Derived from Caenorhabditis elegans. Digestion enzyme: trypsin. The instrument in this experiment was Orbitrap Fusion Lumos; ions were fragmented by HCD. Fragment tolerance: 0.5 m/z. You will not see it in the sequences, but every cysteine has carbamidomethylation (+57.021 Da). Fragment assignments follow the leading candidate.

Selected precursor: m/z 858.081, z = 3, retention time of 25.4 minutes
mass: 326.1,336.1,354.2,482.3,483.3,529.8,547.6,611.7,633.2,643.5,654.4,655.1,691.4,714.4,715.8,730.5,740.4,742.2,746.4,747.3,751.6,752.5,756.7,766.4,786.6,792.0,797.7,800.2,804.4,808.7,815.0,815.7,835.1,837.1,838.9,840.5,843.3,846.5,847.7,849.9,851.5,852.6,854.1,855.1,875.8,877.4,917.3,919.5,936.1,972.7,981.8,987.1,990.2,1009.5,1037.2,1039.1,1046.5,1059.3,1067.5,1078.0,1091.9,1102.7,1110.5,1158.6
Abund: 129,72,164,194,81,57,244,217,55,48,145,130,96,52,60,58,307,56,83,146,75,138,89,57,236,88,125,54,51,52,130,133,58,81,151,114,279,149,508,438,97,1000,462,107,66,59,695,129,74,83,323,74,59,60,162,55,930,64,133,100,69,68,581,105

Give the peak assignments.
547.6: y8++ | 654.4: y10++ +VD | 917.3: y15++ | 981.8: y16++ +E | 1046.5: y17++ +E | 1110.5: y18++ +K | 354.2: b3+ +[Acetyl]-SSH | 482.3: b4+ +K | 804.4: b14++ | 972.7: y16-H2O++ | 1037.2: y17-H2O++ | 326.1: a3+ | 740.4: b6+ or b13++ | 483.3: b4+ M+1

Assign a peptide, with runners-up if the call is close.
- [Acetyl]-SSHKEEPLEADVDQLTQYRER: 99%